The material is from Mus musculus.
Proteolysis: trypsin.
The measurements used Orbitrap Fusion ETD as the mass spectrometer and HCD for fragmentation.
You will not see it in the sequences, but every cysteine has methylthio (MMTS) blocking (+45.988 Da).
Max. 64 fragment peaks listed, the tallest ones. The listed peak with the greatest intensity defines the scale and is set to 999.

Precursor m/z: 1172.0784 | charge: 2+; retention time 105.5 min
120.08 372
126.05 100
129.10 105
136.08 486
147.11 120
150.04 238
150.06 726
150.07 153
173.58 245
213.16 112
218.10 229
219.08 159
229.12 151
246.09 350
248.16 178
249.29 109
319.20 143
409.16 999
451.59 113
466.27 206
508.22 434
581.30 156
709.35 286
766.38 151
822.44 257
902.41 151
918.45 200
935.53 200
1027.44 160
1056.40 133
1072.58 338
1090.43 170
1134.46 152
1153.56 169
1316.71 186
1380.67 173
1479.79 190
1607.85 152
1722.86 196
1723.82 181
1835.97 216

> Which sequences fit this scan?
NMYVIDQYMLHLIQDFATK 0.99

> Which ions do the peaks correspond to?
- 409.16: b3
- 136.08: imm Y
- 508.22: b4
- 120.08: imm F
- 246.09: b2
- 1072.58: y9
- 709.35: y6
- 822.44: y7
- 218.10: a2
- 1835.97: y15
- 466.27: y4
- 935.53: y8
- 1722.86: y14
- 1479.79: y12
- 1316.71: y11
- 248.16: y2
- 1027.44: b8
- 581.30: y5
- 1607.85: y13
- 229.12: int ID
- 319.20: y3
- 147.11: y1
- 213.16: int VI
- 129.10: y1-H2O